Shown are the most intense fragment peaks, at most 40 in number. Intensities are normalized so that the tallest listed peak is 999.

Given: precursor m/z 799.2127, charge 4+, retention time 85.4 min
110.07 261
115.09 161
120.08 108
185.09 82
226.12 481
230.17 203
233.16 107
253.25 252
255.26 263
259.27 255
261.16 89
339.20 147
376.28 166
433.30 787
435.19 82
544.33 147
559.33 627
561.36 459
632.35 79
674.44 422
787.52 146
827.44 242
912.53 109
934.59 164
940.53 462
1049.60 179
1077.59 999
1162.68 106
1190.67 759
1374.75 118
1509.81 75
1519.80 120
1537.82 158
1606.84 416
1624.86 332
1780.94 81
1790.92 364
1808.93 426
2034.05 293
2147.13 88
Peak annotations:
376.28 y1
433.30 y2
561.36 y3
674.44 y4
787.52 y5
934.59 y6
559.33 b3
827.44 b6
940.53 b7
1077.59 b8
1190.67 b9
1374.75 b11
1537.82 b12
1624.86 b13
1808.93 b15
2034.05 b17
2147.13 b18
544.33 y3-NH3
1519.80 b12-H2O
1606.84 b13-H2O
1790.92 b15-H2O
912.53 a7
1162.68 a9
1780.94 a15
185.09 internal PS
226.12 internal PQ
233.16 internal IF-CO
261.16 internal IF
339.20 internal PQL
435.19 internal PSYS
632.35 internal PNGLHL
110.07 H immonium
120.08 F immonium
230.17 tag ion
Best candidate: (tmt)-TIDPNGLHLPSYSPSPQLIFIIQGK(tmt)
Certainty: very likely
PTMs: a TMT 6/10/11-plex tag on the N-terminus and a TMT 6/10/11-plex tag on K25
Calculated monoisotopic mass: 3192.7953 Da
Precursor error: +8.3 ppm
Cleavages seen: 17 of 24
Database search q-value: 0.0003

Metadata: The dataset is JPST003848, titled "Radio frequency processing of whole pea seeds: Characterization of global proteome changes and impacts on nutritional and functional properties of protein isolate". Origin (species): Lathyrus oleraceus subsp. oleraceus. The sample: material: seed protein isolate. Enzyme: trypsin. MS/MS acquired on Q Exactive.